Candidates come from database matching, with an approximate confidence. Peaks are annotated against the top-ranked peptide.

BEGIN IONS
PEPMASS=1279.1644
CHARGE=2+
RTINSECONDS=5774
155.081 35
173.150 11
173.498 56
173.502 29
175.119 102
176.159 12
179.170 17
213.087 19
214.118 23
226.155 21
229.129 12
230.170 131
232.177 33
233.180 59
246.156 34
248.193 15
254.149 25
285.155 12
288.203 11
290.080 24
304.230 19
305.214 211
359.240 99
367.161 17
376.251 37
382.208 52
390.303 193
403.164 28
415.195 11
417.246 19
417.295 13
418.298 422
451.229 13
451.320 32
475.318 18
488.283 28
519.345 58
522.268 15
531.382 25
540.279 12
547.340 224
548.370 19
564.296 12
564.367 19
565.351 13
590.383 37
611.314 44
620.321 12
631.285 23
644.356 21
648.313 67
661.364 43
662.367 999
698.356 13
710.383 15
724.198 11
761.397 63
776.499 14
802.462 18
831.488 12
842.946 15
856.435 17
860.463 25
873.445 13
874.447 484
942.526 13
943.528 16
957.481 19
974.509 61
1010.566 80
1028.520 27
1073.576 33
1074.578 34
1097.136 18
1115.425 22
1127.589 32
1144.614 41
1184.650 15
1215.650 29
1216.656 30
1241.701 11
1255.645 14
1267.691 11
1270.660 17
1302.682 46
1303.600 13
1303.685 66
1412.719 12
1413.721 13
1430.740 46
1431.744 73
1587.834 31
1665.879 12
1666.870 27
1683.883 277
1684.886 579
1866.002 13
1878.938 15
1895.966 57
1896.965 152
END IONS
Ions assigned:
y1 +R 175.119
y2 +A 246.156
y3 +L 359.240
y4 +E 488.283
y5 +C(cam) 648.313
y6 +I 761.397
y7 +V 860.463
y8 +N 974.509
y9 +V 1073.576
y10 +A 1144.614
y11 +A 1215.650
y12 +S 1302.682
y13 +Q 1430.740
y16 +PGV 1683.883
y18 +PD 1895.966
b1 +(tmtpro)-L 418.298
b2 +E 547.340
b3 +D 662.367
b5 +PD 874.447
b7 +PG 1028.520
b8 +V 1127.589
b9 +Q 1255.645
b11 +SA 1413.721
y2-NH3 229.129
y5-NH3 631.285
y8-NH3 957.481
y10-NH3²⁺ 564.296
y13-H2O 1412.719
y16-H2O 1665.879
y16-NH3 1666.870
y18-NH3 1878.938
b3-H2O 644.356
b5-H2O 856.435
a1 390.303
a2 519.345
prec-NH3²⁺ 1270.660
PG internal 155.081
DP internal 213.087
VN internal 214.118
PGV internal 254.149
GVQ internal 285.155
C(cam)E internal 290.080
PDPG internal 367.161
PGVQ internal 382.208
IC(cam)E internal 403.164
PGVQSA internal 540.279
intact tag 305.214
y9+i 1074.578
y11+i 1216.656
y12+i 1303.685
y13+i 1431.744
Peptide call: (tmtpro)-LEDPDPGVQSAAVNVIC(cam)ELAR
Match confidence: 0.99
Chemical formula: C103[13C]7H182N28[15N]2O37S; Theoretical neutral mass: 2556.3178 Da; Precursor mass error: -1.4 ppm; Bonds covered: 18 of 20; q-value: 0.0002; Taxon: Rattus norvegicus

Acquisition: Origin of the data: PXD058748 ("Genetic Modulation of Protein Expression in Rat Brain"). Derived from Rattus norvegicus. Conditions of this sample: material: whole brain. Protein digestion was performed with trypsin. Instrument: Orbitrap Fusion; fragmentation: HCD.